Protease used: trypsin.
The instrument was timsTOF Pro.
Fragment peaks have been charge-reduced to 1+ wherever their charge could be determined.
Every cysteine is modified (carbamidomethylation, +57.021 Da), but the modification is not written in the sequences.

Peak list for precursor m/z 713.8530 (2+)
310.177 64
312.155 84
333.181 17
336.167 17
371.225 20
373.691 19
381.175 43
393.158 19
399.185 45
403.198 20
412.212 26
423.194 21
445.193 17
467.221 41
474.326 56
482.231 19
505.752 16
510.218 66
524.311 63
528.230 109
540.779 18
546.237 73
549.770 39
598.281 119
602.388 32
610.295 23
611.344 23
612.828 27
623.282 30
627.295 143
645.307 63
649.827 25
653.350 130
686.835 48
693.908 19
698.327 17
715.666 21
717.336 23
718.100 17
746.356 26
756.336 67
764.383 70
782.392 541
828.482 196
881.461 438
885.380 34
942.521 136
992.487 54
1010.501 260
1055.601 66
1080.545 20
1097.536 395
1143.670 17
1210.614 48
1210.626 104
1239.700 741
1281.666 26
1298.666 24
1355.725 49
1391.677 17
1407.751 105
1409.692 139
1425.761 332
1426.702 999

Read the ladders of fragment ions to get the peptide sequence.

Precursor m/z 713.8530, charge 2+, neutral mass 1425.691 Da.

y ions, from the C-terminus, starting at water plus a proton (19.018):
y2 310.177: +291.159 = a gap that fits K + Y (order open)
y? 524.311: +214.134 = a gap that fits L/I + T (order open)
y? 653.350: +129.039 = E
y? 782.392: +129.042 = E
y? 881.461: +99.069 = V
y? 1010.501: +129.040 = E
y? 1097.536: +87.035 = S
y? 1210.626: +113.090 = L/I
Final y -> MH+: 216.07 = a gap that fits D + T, or E + S (order open)

b ions in order from the N-terminus, measured from a proton (1.007):
b? 546.237: +545.230 = a gap that this step does not resolve
b? 645.307: +99.070 = V

These steps get as far as (216.07 Da)LSEVEE(214.134 Da)(291.159 Da), leaving the gaps open. Each L may be isoleucine.

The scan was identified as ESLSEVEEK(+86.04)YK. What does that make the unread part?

ES weighs 216.075, for the gap of 216.07.
K(+86.04) weighs 214.132, for the gap of 214.134.
YK weighs 291.158, for the gap of 291.159.
Whole peptide: calculated 1425.688 Da, measured 1425.691.

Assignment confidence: 0.90
Explained peaks:
y2+	310.177
b3-H2O+	312.155
b4-H2O+	399.185
int SEVE	445.193
y7++	505.752
y3+	524.311
b5-H2O+	528.230
b5+	546.237
b6-H2O+	627.295
b6+	645.307
y4+	653.350
b7-H2O+	756.336
y5-H2O+	764.383
y5+	782.392
y6+	881.461
b8-H2O+	885.380
y7-H2O+	992.487
y7+	1010.501
y8+	1097.536
y9+	1210.626
prec+	1426.702